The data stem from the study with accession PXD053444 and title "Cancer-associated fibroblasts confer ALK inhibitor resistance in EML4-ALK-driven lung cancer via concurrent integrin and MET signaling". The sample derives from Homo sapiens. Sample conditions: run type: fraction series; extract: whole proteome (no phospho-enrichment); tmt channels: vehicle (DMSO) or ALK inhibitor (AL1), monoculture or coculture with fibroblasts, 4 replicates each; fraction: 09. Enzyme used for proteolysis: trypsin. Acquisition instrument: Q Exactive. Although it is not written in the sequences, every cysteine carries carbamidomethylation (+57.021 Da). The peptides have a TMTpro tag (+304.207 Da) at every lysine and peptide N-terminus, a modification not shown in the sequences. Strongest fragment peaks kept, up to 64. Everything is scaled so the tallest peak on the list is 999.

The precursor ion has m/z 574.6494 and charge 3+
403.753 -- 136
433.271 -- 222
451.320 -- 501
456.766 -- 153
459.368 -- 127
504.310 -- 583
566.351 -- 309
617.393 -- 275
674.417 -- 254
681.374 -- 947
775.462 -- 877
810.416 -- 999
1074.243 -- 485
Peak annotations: 451.320 = y1 +K, 566.351 = y2 +D, 681.374 = y3 +D, 810.416 = y4 +E, 433.271 = b2 +GA, 504.310 = b3 +A, 617.393 = b4 +I, 674.417 = b5 +G, 775.462 = b6 +T, 456.766 = b7^2+ +H
Shortlist:
#1 GAAIGTHEDDK (confidence 99%)
PTMs: only the fixed ones; Intensity explained: 87%; Bonds covered: 9 of 10; Source protein: Inosine-5'-monophosphate dehydrogenase 2 (IMPDH2, P12268); Observed mass: 1720.926 Da; Termini: one end was not made by the enzyme